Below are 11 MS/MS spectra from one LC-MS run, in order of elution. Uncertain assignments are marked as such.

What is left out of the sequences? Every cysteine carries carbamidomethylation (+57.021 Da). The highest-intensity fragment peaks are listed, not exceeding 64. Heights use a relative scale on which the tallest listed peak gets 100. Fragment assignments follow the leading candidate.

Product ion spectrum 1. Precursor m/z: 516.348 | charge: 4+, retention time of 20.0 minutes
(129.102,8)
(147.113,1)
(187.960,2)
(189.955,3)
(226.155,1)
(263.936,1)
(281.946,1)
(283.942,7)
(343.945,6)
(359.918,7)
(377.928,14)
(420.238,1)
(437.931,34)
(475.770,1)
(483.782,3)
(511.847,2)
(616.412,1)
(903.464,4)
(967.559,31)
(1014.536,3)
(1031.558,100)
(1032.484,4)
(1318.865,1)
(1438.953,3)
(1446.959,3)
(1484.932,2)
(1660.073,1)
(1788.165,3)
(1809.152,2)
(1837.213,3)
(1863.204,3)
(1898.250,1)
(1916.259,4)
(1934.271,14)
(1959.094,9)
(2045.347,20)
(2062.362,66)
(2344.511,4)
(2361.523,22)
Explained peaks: 147.113 (y1 +K) | 616.412 (y6) | 1438.953 (y14) | 1837.213 (y18) | 1934.271 (y19 +P) | 226.155 (b2 +KP) | 1318.865 (b13) | 1446.959 (b14 +K) | 1660.073 (b17 +AAA) | 1788.165 (b18 +K) | 1916.259 (b19 +K) | 129.102 (y1-H2O) | 1898.250 (b19-H2O) | 511.847 (parent-H2O 4+) | 2062.362 (parent)
Peptide candidates: {"KPKAAKPKAAKAKKAAAKKK": 0.90}

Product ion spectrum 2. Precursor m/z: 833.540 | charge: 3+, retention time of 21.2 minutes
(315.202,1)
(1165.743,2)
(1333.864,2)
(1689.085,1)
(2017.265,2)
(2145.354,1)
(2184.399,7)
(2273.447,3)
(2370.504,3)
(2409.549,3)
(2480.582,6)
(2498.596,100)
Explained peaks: 315.202 (y3 +PKA) | 1333.864 (y13) | 2017.265 (y20) | 2145.354 (y21 +K) | 2273.447 (y22 +K) | 2370.504 (y23 +P) | 1165.743 (b11) | 1689.085 (b16) | 2184.399 (b21) | 2409.549 (b23 +PK) | 2498.596 (parent)
Peptide candidates: {"KPKKATKSPAKPKAVKPKAAKPKA": 0.90}

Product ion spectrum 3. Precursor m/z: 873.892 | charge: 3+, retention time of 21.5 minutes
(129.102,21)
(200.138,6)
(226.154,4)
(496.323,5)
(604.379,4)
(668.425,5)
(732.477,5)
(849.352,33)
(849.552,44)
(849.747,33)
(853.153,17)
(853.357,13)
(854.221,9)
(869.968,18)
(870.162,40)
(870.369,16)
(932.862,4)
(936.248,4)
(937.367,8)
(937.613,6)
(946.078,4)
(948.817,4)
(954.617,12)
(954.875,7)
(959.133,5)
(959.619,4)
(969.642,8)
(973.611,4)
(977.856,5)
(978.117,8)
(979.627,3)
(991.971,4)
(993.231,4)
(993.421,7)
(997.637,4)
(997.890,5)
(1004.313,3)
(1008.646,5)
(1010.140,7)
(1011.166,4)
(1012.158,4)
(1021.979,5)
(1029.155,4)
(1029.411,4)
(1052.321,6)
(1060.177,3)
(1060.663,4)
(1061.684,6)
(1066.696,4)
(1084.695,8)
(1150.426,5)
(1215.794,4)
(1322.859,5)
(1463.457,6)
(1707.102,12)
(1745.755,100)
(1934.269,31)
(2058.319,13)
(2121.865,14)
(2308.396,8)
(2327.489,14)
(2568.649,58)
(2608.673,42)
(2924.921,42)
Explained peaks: nothing assigned
Peptide candidates: unknown

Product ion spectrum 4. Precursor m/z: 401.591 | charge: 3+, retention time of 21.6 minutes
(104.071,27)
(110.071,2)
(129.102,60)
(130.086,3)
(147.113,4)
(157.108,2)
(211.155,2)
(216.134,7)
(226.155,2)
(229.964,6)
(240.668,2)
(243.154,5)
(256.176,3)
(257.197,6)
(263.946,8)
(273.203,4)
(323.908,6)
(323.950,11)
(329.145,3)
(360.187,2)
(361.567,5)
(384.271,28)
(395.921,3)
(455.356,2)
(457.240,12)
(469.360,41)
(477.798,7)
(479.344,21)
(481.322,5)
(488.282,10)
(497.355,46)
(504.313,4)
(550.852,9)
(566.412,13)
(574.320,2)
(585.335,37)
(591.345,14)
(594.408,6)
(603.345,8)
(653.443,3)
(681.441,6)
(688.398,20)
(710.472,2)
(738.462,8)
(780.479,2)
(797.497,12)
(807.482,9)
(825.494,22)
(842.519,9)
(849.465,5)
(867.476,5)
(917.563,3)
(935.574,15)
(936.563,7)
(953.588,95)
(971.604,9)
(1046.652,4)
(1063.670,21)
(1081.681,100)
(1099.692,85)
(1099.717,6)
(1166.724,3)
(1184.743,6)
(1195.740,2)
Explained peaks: nothing assigned
Peptide candidates: none found

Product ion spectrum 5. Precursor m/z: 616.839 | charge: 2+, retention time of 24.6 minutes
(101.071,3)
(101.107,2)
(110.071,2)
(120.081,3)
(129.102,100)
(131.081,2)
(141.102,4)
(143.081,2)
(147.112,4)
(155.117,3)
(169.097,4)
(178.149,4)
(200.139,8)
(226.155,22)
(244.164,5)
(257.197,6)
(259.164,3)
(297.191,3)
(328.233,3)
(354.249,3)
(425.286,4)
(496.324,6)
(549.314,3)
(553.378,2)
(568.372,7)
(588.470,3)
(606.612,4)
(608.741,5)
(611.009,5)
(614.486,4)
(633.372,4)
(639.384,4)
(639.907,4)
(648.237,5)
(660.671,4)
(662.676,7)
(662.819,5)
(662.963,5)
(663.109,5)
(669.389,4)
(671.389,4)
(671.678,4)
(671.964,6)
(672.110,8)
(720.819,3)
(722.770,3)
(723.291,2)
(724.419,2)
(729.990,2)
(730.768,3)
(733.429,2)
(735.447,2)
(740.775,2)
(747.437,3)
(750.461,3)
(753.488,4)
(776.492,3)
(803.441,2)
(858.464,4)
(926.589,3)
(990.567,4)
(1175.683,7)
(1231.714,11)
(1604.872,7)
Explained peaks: nothing assigned
Peptide candidates: unassigned

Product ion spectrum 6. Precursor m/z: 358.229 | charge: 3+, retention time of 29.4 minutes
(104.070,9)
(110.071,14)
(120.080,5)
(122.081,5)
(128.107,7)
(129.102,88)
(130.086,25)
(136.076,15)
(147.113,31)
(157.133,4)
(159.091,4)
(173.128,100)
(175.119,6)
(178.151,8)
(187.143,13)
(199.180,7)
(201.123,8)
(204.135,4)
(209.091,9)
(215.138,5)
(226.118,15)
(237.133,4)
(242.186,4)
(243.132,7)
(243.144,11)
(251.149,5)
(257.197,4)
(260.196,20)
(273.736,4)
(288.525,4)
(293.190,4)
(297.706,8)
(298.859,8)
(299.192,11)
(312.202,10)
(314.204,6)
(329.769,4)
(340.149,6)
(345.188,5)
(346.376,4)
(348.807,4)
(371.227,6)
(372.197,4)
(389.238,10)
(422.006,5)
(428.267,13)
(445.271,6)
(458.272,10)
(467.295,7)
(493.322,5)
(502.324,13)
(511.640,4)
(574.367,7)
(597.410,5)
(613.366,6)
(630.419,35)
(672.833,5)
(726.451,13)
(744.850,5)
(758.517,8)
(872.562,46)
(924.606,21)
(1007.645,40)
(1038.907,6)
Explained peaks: 147.113 (y1 +K) | 260.196 (y2 +L) | 389.238 (y3 +E) | 502.324 (y4 +L) | 630.419 (y5 +K) | 758.517 (y6 +K) | 872.562 (y7 +N) | 493.322 (y8 2+ +I) | 201.123 (b2 +SI) | 129.102 (y1-H2O) | 130.086 (y1-NH3) | 242.186 (y2-H2O) | 371.227 (y3-H2O) | 428.267 (y7-NH3 2+) | 173.128 (a2) | 215.138 (LE-CO internal) | 243.132 (LE internal) | 243.144 (NK internal) | 257.197 (KK internal)
Peptide candidates: {"SINKKLELK": 0.99}

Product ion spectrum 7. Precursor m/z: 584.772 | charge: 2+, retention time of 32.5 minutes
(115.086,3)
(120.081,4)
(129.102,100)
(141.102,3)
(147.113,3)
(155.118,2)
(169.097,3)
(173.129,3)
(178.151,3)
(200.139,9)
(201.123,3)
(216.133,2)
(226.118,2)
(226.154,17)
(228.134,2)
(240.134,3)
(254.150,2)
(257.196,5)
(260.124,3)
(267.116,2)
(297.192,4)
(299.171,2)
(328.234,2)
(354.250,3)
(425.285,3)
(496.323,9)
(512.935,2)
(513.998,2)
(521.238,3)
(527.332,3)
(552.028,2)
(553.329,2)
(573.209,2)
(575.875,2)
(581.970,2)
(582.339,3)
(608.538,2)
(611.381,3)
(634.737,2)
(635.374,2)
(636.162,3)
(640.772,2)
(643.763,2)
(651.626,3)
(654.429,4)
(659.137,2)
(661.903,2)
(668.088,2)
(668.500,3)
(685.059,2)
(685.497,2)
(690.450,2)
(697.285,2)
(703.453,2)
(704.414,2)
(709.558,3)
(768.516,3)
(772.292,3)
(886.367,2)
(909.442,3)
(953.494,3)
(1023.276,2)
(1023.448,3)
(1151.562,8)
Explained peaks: nothing assigned
Peptide candidates: no peptide assigned

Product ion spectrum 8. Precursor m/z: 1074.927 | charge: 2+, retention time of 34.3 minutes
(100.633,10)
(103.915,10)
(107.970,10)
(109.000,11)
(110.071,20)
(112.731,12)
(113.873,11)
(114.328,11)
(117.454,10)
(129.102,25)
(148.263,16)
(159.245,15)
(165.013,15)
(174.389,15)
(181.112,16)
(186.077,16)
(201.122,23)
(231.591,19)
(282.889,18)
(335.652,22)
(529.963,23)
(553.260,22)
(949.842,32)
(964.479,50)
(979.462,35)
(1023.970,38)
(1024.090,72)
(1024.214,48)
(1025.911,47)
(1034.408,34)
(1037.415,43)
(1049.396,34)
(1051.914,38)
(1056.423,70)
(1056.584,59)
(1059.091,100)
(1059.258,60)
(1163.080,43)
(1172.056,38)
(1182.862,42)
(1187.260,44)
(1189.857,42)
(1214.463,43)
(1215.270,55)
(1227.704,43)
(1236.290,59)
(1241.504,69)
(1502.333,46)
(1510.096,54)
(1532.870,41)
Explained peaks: nothing assigned
Peptide candidates: none found

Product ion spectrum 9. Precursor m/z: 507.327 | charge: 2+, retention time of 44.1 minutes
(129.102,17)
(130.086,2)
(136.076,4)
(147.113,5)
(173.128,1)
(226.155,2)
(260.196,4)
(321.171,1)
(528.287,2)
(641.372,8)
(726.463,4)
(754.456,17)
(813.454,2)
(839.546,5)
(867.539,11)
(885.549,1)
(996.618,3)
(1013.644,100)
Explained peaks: nothing assigned
Peptide candidates: none found

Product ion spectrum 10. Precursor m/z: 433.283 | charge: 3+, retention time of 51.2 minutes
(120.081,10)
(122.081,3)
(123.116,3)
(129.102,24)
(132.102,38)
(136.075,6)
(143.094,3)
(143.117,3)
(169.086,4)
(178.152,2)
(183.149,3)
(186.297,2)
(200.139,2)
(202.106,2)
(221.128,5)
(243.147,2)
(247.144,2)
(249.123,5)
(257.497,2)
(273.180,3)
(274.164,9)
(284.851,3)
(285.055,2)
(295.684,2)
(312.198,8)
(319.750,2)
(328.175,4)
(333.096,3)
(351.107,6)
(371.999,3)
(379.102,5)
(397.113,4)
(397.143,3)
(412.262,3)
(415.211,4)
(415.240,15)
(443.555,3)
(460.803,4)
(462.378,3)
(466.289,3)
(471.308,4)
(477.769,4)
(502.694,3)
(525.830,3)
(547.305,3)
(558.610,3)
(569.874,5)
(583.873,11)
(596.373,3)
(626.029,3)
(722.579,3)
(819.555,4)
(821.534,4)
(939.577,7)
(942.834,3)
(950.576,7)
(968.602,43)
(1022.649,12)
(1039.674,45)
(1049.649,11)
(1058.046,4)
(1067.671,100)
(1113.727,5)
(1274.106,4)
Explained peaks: nothing assigned
Peptide candidates: no reliable match

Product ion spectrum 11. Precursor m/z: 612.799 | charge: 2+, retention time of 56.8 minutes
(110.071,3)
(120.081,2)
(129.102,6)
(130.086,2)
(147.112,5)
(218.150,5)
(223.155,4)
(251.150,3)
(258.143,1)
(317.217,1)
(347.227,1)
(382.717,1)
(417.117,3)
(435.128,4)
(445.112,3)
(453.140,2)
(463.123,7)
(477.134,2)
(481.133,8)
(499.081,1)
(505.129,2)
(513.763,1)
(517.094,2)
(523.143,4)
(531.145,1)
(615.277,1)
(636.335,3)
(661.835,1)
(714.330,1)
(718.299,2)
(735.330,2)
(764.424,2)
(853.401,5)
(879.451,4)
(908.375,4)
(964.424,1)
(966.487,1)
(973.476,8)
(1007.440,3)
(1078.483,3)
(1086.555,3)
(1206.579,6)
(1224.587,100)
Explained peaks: nothing assigned
Peptide candidates: no confident match

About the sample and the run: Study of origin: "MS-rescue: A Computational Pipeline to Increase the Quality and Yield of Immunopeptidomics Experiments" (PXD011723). The analysed material came from Homo sapiens. The sample: strain: Jurkat; material: cells; health: T-cell acute lymphoblastic leukemia; treatment: lysis with sodium deoxycholate; dose: 0.25% (w/v); extract: HLA class I immunoprecipitation (W6/32); fraction: pooled odd fractions. A protease was not used on the sample before the peptides were measured. What were the spectra measured on? Orbitrap Fusion Lumos.